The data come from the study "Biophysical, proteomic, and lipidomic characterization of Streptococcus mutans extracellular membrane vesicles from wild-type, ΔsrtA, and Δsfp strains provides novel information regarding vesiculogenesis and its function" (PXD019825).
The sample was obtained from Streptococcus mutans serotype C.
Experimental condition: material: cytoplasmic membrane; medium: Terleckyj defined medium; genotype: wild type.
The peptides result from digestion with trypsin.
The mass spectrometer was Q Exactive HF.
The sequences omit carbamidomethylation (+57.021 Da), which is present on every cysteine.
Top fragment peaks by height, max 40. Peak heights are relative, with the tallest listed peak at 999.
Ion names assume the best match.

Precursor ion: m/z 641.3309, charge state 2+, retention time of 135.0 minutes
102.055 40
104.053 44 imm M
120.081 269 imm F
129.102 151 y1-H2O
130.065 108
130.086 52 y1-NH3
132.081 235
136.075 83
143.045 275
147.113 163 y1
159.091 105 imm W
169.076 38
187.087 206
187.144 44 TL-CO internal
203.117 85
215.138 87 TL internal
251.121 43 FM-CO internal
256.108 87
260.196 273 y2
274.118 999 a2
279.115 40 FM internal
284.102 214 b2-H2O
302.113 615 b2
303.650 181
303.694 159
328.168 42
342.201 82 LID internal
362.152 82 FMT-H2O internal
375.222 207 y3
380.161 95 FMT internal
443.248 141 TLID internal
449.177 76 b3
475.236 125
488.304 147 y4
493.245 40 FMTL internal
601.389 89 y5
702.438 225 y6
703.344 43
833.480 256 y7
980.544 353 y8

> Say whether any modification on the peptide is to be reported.
Nope.

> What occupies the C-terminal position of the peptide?
The residue is lysine (K).

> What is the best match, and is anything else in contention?
DWFMTLIDLK
Estimated confidence: 99%